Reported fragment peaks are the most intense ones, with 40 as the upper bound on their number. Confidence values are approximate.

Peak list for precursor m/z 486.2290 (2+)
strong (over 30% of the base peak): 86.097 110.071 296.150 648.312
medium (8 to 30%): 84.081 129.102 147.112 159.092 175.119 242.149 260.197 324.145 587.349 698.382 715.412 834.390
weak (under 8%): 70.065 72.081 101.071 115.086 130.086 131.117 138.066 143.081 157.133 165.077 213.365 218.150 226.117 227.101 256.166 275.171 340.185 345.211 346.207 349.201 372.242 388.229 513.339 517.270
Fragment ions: 175.119 = y1+; 388.229 = y3+; 517.270 = y4+; 648.312 = y5+; 834.390 = y6+; 324.145 = b2+; 296.150 = a2+; 72.081 = imm(V); 110.071 = imm(H); 159.092 = imm(W)
Call: HWMENVR
Probability correct: 0.99
PTMs: none; Precursor mass error: -0.9 ppm; Matched intensity: 47%; Bonds covered: 5 of 6; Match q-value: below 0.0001; From protein: Valine--tRNA ligase (valS, A0ABY0U1Z1); Observed mass: 970.443 Da
Probably co-isolated: AAIQGAIAGAK, charge 2, m/z 485.79; its peaks: 143.081 = b2+; 147.112 = y1+; 218.150 = y2+; 256.166 = b3+; 275.171 = y3+; 346.207 = y4+; 587.349 = y7+; 715.412 = y8+

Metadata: Sample from Maribacter sp. MAR_2009_72. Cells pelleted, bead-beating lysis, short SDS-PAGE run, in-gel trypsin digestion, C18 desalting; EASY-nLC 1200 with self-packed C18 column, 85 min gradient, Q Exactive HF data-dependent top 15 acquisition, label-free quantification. The sample: strain: MAR_2009_72 (DSM 29384); material: cells; medium: HaHa_100V with 0.3 g/L casamino acids; treatment: galactose; dose: 2 g/L; time: harvest at OD600 0.25. Digestion enzyme: trypsin. MS2 spectra: HCD, acquired on Q Exactive HF.